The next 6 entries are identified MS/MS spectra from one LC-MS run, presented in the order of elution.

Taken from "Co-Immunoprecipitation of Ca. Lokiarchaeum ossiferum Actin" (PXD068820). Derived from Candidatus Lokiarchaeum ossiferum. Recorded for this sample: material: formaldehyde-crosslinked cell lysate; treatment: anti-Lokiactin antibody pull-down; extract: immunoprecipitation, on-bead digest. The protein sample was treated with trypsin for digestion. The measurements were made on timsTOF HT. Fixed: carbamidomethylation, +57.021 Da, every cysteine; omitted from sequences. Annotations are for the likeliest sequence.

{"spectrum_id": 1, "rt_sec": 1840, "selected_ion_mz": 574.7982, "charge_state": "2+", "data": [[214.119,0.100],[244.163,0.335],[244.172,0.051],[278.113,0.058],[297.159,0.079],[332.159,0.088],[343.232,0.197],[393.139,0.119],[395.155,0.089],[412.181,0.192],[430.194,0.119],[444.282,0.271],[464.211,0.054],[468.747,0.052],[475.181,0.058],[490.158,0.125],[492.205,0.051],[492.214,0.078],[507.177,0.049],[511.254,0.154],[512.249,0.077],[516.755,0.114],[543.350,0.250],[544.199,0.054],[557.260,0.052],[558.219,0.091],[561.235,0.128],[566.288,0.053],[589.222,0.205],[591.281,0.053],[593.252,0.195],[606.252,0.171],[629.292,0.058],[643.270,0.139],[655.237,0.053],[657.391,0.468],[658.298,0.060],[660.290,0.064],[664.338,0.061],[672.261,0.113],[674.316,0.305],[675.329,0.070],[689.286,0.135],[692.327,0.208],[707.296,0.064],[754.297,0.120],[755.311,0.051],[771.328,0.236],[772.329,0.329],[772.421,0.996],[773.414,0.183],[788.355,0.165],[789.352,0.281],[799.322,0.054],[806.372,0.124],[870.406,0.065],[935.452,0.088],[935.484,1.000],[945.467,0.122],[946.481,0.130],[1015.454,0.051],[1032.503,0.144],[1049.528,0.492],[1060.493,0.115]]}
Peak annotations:
- 244.163: y2
- 343.232: y3
- 444.282: y4
- 543.350: y5
- 657.391: y6
- 772.421: y7
- 935.484: y8
- 1049.528: y9
- 214.119: b2
- 492.205: b4
- 606.252: b5
- 806.372: b7
- 1032.503: y9-NH3
- 516.755: y9-NH3++
- 475.181: b4-NH3
- 589.222: b5-NH3
- 788.355: b7-H2O
- 464.211: a4
- 566.288: p-NH3++
- 278.113: internal-NY
- 393.139: internal-NYD
- 430.194: internal-DNVT
Leading candidate: VNYDNVTVPK
Confidence: almost certain, 99%

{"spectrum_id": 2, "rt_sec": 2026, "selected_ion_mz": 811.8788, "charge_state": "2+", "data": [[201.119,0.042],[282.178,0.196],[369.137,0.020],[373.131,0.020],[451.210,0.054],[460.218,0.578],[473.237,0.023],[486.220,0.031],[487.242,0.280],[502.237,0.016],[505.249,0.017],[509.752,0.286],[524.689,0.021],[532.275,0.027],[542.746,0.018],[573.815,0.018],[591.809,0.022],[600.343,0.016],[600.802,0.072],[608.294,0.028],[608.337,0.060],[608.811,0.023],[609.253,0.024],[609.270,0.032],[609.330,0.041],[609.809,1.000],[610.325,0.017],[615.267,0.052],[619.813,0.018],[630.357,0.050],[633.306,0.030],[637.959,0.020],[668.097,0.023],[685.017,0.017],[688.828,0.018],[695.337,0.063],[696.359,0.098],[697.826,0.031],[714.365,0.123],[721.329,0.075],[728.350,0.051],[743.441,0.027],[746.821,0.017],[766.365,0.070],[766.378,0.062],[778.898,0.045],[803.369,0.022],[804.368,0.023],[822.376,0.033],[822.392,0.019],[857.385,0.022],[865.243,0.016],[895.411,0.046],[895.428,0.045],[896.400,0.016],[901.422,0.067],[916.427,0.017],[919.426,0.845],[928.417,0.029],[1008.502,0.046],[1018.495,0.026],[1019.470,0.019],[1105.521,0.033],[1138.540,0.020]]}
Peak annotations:
- 532.275: y4
- 695.337: y5
- 766.378: y6
- 895.411: y7
- 1008.502: y8
- 633.306: y10++
- 697.826: y11++
- 486.220: b4
- 615.267: b5
- 728.350: b6
- 857.385: b7
- 928.417: b8
- 688.828: y11-H2O++
- 746.821: y12-NH3++
- 803.369: p-NH3++
Leading candidate: IDEQELEAYQQEK
Confidence: highly likely, 90%

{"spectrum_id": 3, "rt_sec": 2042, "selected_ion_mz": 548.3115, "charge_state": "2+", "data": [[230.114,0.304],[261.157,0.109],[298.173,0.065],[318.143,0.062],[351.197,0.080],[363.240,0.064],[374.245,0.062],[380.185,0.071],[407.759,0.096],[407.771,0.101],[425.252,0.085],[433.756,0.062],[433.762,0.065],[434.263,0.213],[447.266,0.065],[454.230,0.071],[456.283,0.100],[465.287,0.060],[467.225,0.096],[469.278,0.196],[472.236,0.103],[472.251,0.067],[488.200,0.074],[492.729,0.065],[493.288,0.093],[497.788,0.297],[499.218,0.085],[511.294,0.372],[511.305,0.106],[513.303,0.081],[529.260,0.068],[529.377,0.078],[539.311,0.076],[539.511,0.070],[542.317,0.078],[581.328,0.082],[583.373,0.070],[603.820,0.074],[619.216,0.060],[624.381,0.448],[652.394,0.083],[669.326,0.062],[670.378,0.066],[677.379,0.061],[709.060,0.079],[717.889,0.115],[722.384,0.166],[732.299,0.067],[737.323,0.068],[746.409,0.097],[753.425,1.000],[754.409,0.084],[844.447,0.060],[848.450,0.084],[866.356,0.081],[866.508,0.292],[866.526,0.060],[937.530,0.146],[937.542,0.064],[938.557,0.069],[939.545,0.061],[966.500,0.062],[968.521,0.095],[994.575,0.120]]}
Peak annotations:
- 261.157: y3
- 374.245: y4
- 511.294: y5
- 624.381: y6
- 753.425: y7
- 866.508: y8
- 433.756: y8++
- 937.542: y9
- 469.278: y9++
- 994.575: y10
- 497.788: y10++
- 230.114: b3
- 472.236: b5
- 722.384: b7
- 425.252: y8-NH3++
- 454.230: b5-H2O
- 539.311: p-H2O++
Leading candidate: TGALEIHIGGK
Confidence: almost certain, 99%

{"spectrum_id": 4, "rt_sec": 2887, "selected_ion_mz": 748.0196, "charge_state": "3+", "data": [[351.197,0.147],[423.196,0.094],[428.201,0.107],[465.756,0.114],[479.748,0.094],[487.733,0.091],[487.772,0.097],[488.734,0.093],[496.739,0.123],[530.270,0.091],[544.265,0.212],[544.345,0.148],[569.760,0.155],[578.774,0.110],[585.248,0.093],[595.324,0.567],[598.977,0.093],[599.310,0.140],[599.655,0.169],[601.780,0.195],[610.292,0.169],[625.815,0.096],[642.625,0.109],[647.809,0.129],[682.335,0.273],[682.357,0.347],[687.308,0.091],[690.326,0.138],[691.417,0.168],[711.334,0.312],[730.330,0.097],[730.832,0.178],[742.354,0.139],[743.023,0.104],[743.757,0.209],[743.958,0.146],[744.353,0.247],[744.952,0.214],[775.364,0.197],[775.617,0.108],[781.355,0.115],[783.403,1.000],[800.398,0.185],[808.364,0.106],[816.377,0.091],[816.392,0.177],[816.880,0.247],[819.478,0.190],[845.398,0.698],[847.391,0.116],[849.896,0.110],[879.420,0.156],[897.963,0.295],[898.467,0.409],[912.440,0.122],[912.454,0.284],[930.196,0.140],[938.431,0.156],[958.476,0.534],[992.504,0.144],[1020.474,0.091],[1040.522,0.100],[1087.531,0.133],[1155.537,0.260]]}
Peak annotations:
- 351.197: y3
- 595.324: y5
- 682.357: y6
- 783.403: y7
- 912.440: y8
- 1040.522: y9
- 1155.537: y10
- 816.377: y14++
- 682.335: b7
- 845.398: b8
- 423.196: b8++
- 958.476: b9
- 479.748: b9++
- 1087.531: b10
- 544.265: b10++
- 601.780: b11++
- 730.330: b13++
- 569.760: y10-NH3++
- 690.326: y12-H2O++
- 742.354: p-NH3+++
Leading candidate: AGMTHIAYIEDQETSPFFGK
Confidence: almost certain, 99%

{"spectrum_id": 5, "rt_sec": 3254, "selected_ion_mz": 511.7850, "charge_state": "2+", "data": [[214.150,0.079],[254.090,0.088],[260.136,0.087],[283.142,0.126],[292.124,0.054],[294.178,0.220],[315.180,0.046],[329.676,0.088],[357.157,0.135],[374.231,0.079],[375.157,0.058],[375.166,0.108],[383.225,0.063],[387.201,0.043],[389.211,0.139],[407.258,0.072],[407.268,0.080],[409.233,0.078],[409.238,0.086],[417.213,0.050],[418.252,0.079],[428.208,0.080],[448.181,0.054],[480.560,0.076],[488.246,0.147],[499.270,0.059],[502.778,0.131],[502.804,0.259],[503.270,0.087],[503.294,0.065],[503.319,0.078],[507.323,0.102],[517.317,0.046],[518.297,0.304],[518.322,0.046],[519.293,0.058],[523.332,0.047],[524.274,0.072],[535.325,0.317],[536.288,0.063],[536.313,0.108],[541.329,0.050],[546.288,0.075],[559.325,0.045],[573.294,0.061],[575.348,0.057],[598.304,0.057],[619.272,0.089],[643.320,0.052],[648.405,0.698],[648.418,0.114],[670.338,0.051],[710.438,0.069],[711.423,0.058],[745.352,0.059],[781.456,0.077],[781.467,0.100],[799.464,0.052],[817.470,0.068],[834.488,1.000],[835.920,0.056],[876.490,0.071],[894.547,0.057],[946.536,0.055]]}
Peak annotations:
- 294.178: y2
- 407.268: y3
- 535.325: y4
- 648.405: y5
- 834.488: y6
- 375.166: b3
- 488.246: b4
- 517.317: y4-H2O
- 518.297: y4-NH3
- 817.470: y6-NH3
- 409.233: y6-NH3++
- 357.157: b3-H2O
- 598.304: b5-H2O
- 502.778: p-H2O++
- 503.270: p-NH3++
Leading candidate: STWIQLFK
Confidence: almost certain, 99%

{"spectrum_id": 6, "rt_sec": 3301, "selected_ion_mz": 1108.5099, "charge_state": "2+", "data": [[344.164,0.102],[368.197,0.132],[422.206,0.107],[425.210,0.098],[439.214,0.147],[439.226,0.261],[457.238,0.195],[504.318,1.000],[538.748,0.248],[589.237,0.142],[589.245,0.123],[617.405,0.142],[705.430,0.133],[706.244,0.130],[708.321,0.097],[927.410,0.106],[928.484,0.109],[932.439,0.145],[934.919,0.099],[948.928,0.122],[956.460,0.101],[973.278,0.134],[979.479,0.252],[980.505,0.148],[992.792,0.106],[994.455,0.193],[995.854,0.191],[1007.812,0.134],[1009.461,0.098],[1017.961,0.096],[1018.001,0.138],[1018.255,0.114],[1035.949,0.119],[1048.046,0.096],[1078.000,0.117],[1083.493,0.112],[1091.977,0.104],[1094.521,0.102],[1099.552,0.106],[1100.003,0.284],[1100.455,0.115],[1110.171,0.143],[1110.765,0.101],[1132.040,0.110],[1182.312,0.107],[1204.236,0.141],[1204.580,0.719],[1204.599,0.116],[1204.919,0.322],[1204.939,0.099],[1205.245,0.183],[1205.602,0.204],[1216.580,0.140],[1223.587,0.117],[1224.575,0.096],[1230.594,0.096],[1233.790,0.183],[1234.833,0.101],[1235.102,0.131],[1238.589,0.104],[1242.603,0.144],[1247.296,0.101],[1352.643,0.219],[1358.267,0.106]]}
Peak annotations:
- 504.318: y4
- 617.405: y5
- 979.479: y8
- 1224.575: y10
- 1352.643: y11
- 589.245: b5
- 1100.003: p-NH3++
Leading candidate: TQETEFQQNMDCSLPFLK
Confidence: highly likely, 90%